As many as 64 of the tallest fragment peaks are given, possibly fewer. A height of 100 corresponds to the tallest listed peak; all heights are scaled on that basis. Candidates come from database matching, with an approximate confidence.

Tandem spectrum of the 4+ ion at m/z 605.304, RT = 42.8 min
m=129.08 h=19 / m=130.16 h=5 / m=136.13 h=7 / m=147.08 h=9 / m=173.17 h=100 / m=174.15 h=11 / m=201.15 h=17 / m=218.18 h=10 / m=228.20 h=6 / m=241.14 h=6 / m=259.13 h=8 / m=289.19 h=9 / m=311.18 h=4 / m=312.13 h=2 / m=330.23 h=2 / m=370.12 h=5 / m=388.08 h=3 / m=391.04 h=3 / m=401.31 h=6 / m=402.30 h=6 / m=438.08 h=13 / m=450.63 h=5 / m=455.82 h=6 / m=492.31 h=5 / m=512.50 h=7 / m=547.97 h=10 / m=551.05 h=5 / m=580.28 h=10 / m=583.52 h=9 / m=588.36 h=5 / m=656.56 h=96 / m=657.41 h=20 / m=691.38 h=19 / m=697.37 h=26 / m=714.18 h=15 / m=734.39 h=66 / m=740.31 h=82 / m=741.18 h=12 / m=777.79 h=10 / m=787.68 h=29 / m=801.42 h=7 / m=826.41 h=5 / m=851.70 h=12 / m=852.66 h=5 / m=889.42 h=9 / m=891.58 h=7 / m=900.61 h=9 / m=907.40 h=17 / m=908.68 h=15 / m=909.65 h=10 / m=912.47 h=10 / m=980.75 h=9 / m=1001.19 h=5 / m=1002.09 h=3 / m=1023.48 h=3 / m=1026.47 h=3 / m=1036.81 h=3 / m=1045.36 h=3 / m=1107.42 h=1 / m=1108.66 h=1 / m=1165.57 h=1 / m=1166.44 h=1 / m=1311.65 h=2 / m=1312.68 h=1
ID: SLEEEEKFDPNERYLHLAAK
Conf.: high
Modifications: none; Formula: C107H164N28O36; Theoretical neutral mass: 2417.1863 Da; Bonds covered: 14 of 19; From protein: ATP-dependent RNA helicase DHX29 (DHX29, Q7Z478); Protein positions: 251-270; Precursor neutral mass: 2417.187 Da
Fragment ions:
m=129.08 h=19 <y1-H2O> / m=130.16 h=5 <unknown> / m=136.13 h=7 <Y immonium> / m=147.08 h=9 <y1> / m=173.17 h=100 <a2> / m=174.15 h=11 <unknown> / m=201.15 h=17 <b2> / m=218.18 h=10 <y2> / m=228.20 h=6 <unknown> / m=241.14 h=6 <unknown> / m=259.13 h=8 <unknown> / m=289.19 h=9 <y3> / m=311.18 h=4 <unknown> / m=312.13 h=2 <unknown> / m=330.23 h=2 <b3> / m=370.12 h=5 <unknown> / m=388.08 h=3 <unknown> / m=391.04 h=3 <unknown> / m=401.31 h=6 <unknown> / m=402.30 h=6 <y4> / m=438.08 h=13 <y11^3> / m=450.63 h=5 <unknown> / m=455.82 h=6 <unknown> / m=492.31 h=5 <unknown> / m=512.50 h=7 <unknown> / m=547.97 h=10 <unknown> / m=551.05 h=5 <y9^2> / m=580.28 h=10 <unknown> / m=583.52 h=9 <unknown> / m=588.36 h=5 <b5> / m=656.56 h=96 <y11^2> / m=657.41 h=20 <unknown> / m=691.38 h=19 <unknown> / m=697.37 h=26 <y17^3> / m=714.18 h=15 <y12^2> / m=734.39 h=66 <b18^3 or y18-H2O^3> / m=740.31 h=82 <y18^3> / m=741.18 h=12 <unknown> / m=777.79 h=10 <y19^3> / m=787.68 h=29 <y13^2> / m=801.42 h=7 <unknown> / m=826.41 h=5 <unknown> / m=851.70 h=12 <y14^2> / m=852.66 h=5 <unknown> / m=889.42 h=9 <unknown> / m=891.58 h=7 <unknown> / m=900.61 h=9 <unknown> / m=907.40 h=17 <unknown> / m=908.68 h=15 <unknown> / m=909.65 h=10 <unknown> / m=912.47 h=10 <unknown> / m=980.75 h=9 <y16^2> / m=1001.19 h=5 <unknown> / m=1002.09 h=3 <unknown> / m=1023.48 h=3 <unknown> / m=1026.47 h=3 <unknown> / m=1036.81 h=3 <unknown> / m=1045.36 h=3 <y17^2> / m=1107.42 h=1 <b9> / m=1108.66 h=1 <unknown> / m=1165.57 h=1 <unknown> / m=1166.44 h=1 <unknown> / m=1311.65 h=2 <y11> / m=1312.68 h=1 <y11 13C>

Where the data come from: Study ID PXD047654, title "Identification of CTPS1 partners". Source organism: Homo sapiens. The sample: strain: HEK293T; material: cells; extract: GFP-Trap immunoprecipitate, on-bead tryptic digest. The protease here was trypsin. Precursors were fragmented using HCD; instrument: Orbitrap Fusion. The fragment scans are low resolution (about ±0.5 m/z).